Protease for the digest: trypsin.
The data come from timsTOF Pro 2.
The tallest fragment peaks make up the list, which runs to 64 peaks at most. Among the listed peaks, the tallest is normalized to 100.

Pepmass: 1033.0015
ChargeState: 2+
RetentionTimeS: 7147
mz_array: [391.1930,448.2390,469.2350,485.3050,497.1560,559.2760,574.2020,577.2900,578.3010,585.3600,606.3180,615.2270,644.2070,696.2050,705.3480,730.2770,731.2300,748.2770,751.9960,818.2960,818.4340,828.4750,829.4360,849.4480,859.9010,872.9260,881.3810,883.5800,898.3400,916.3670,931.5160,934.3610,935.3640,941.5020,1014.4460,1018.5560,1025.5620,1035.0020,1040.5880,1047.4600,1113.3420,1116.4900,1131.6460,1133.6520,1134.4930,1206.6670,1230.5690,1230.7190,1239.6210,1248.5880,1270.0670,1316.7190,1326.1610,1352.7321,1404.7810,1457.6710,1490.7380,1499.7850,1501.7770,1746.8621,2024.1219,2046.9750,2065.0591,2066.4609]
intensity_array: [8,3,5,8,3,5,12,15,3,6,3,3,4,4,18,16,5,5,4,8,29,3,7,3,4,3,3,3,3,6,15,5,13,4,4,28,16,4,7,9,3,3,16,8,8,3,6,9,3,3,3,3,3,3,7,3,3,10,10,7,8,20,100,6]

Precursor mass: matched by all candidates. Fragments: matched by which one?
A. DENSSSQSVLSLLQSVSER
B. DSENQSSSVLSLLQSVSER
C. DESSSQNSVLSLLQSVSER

DSENQSSSVLSLLQSVSER, candidate B. For the b and y ions, the match counts are 12 for A, 14 for B and 12 for C.

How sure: near certain
Annotated peaks: 391.19 -> y3, 559.28 -> y5-H2O, 574.20 -> b5, 577.29 -> y5, 644.21 -> b6-NH3, 705.35 -> y6, 730.28 -> b7-H2O, 748.28 -> b7, 818.30 -> b8-NH3, 818.43 -> y7, 916.37 -> b9-H2O, 931.52 -> y8, 934.36 -> b9, 1018.56 -> y9, 1047.46 -> b10, 1116.49 -> b11-H2O, 1131.65 -> y10, 1134.49 -> b11, 1230.57 -> b12-NH3, 1230.72 -> y11, 1404.78 -> y13